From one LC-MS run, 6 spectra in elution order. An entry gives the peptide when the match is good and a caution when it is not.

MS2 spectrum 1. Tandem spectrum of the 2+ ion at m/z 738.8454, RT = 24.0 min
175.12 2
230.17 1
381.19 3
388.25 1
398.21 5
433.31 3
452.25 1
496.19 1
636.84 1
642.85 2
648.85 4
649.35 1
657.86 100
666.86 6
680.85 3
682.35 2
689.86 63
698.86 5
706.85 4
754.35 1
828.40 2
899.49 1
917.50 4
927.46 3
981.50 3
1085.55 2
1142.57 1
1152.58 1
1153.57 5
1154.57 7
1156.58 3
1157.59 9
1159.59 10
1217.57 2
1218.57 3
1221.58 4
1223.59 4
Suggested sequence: [TMTpro]-M[Oxidation]VSQSQPGS[Phospho]R
Match confidence: fairly confident, 90%
Mods: a TMTpro tag on the N-terminus, oxidation on M1 and phosphorylation on S9
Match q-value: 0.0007
Protein's organism: Homo sapiens
Peak identities:
175.12  y1
398.21  y4-H3PO4
452.25  b1
496.19  y4
689.86  precursor-H3PO4^2
706.85  precursor-CH4SO^2
828.40  y8-H3PO4
917.50  b6-CH4SO
927.46  y9-H3PO4
981.50  b6

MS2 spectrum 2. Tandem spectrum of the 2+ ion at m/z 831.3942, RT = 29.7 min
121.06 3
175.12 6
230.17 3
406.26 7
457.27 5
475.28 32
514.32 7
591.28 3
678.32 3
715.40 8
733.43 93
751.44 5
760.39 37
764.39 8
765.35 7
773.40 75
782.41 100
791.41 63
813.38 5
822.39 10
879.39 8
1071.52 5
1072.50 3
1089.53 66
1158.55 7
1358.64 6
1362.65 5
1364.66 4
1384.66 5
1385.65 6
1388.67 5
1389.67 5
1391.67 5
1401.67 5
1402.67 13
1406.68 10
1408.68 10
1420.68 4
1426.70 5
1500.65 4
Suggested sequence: [TMTpro]-TS[Phospho]PLNSSGSSQGR
Match confidence: confident, 99%
Mods: a TMTpro tag on the N-terminus and phosphorylation on S2
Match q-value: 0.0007
Protein's organism: Homo sapiens
Peak identities:
175.12  y1
406.26  b1
475.28  b2-H3PO4
591.28  y6
678.32  y7
765.35  y8
782.41  precursor-H3PO4^2
822.39  precursor-H2O^2
879.39  y9
1072.50  y11-NH3
1089.53  y11
1158.55  y12-H3PO4

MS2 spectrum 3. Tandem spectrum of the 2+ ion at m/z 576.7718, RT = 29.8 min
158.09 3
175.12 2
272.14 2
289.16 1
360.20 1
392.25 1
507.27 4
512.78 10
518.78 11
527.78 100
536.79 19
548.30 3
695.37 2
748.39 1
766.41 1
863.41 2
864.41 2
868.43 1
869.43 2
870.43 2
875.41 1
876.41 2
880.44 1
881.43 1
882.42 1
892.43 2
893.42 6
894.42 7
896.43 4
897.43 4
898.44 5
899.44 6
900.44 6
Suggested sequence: [TMTpro]-SSS[Phospho]FAGGR
Match confidence: tentative, 50%
Next best: [TMTpro]-SS[Phospho]SFAGGR, tentative, 45%
Too few site-determining ions to place the modification firmly.
Protein's organism: Homo sapiens
Peak identities under the best match:
158.09  y1-NH3
175.12  y1
272.14  y3-NH3
289.16  y3
360.20  y4
392.25  b1
507.27  y5
527.78  precursor-H3PO4^2
548.30  b3-H3PO4
695.37  b4-H3PO4
766.41  b5-H3PO4
880.44  b7-H3PO4

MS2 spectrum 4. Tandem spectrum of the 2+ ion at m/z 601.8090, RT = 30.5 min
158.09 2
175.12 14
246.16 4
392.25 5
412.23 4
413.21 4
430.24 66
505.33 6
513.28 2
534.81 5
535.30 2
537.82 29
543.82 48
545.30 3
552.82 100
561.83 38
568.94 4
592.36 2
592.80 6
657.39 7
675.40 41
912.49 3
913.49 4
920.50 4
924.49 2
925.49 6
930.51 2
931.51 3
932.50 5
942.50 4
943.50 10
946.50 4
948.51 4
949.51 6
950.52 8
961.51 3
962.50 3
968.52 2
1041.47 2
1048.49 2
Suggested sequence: [TMTpro]-SIST[Phospho]PSAR
Match confidence: confident, 99%
Mods: a TMTpro tag on the N-terminus and phosphorylation on T4
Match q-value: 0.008
Protein's organism: Homo sapiens
Peak identities:
158.09  y1-NH3
175.12  y1
246.16  y2
392.25  b1
412.23  y4-H2O
413.21  y4-NH3
430.24  y4
505.33  b2
513.28  y5-H3PO4
552.82  precursor-H3PO4^2
592.36  b3
592.80  precursor-H2O^2
675.40  b4-H3PO4

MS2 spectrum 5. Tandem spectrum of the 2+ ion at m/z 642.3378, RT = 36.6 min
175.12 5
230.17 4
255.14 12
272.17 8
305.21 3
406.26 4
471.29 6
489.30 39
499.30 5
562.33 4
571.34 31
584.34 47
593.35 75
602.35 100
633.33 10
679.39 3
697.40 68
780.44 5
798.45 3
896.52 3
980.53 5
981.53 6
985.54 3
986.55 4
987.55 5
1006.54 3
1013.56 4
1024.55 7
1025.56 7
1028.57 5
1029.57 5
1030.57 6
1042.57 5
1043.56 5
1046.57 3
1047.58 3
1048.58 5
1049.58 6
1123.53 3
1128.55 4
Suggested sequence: [TMTpro]-TT[Phospho]PTGGLPR
Match confidence: confident, 98%
Mods: a TMTpro tag on the N-terminus and phosphorylation on T2
Protein's organism: Homo sapiens
Peak identities:
175.12  y1
255.14  y2-NH3
272.17  y2
305.21  cleaved tag
406.26  b1
489.30  b2-H3PO4
499.30  y5
593.35  precursor-H3PO4^2
633.33  precursor-H2O^2
679.39  y7-H2O
697.40  y7
780.44  y8-H3PO4

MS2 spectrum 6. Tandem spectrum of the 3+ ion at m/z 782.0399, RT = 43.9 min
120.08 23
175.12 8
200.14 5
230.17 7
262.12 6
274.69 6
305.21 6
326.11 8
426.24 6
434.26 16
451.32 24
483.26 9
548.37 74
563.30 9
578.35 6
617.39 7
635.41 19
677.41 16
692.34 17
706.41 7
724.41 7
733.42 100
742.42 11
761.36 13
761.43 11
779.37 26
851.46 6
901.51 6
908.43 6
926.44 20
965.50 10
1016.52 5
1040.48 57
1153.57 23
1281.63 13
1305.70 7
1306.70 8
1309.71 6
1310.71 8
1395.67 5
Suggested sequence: [TMTpro]-EEESFNIQNS[Phospho]M[Oxidation]SPK[TMTpro]
Match confidence: leaning, 80%
Next best: [TMTpro]-EEESFNIQNSM[Oxidation]S[Phospho]PK[TMTpro], doubtful, 20%
Too few site-determining ions to place the modification firmly.
Protein's organism: Homo sapiens
Peak identities under the best match:
120.08  imm(F)
262.12  int FN
274.69  y2^2
305.21  cleaved tag
426.24  y5-H3PO4^2
434.26  b1
451.32  y1
483.26  y6-H3PO4^2
548.37  y2
563.30  b2
617.39  y3-H2O
635.41  y3
692.34  b3
761.36  b4-H2O
779.37  b4
851.46  y5-H3PO4
908.43  b5-H2O
926.44  b5
965.50  y6-H3PO4
1040.48  b6
1153.57  b7
1281.63  b8
1395.67  b9

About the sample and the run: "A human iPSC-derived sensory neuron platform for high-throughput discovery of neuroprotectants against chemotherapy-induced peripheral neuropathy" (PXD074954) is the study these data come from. organism=Homo sapiens. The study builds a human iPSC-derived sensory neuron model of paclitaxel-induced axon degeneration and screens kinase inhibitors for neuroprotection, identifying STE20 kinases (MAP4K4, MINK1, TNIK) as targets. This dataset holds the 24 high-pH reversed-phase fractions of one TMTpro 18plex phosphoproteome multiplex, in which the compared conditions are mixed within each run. Experimental condition: run type: fraction series; extract: Fe-NTA phosphopeptide enrichment; fraction: 11. Proteolytic enzyme: trypsin. Data were collected with HCD fragmentation on Orbitrap Ascend.